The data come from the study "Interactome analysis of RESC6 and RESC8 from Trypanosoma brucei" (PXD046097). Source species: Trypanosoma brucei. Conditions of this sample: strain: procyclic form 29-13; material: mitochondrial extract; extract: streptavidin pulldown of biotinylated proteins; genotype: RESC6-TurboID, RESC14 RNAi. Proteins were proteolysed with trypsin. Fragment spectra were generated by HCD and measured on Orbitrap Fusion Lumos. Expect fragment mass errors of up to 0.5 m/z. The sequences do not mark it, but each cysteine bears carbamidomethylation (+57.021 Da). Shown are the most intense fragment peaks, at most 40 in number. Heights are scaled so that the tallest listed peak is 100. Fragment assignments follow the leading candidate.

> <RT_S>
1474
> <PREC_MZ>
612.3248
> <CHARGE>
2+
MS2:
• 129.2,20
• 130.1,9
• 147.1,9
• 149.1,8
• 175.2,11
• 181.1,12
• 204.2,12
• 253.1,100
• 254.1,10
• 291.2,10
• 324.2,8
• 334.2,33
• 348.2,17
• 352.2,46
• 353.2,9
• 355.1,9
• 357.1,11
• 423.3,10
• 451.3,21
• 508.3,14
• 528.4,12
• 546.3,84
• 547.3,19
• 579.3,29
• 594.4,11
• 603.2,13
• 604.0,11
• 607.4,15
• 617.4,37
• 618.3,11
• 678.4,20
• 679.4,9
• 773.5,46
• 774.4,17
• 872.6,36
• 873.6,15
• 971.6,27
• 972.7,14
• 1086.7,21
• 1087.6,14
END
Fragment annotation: 147.1: y1 +K | 204.2: y2 +G | 291.2: y3 +S | 348.2: y4 +G | 546.3: y6 +PT | 617.4: y7 +A | 773.5: y9 +GV | 872.6: y10 +V | 971.6: y11 +V | 1086.7: y12 +D | 253.1: b2 +HD | 352.2: b3 +V | 451.3: b4 +V | 508.3: b5 +G | 607.4: b6 +V | 678.4: b7 +A | 129.2: y1-H2O | 528.4: y6-H2O | 334.2: b3-H2O | 324.2: a3 | 423.3: a4 | 603.2: p-H2O^2 | 353.2: b3+i | 547.3: y6+i | 618.3: y7+i | 679.4: b7+i | 774.4: y9+i | 873.6: y10+i | 972.7: y11+i | 1087.6: y12+i
Call: HDVVGVAPTGSGK [99%]
Formula: C52H86N16O18 | Precursor mass error: +3.6 ppm | Protein: RNA helicase (Tb08.10J17.450, Q581A3) | Observed mass: 1222.635 Da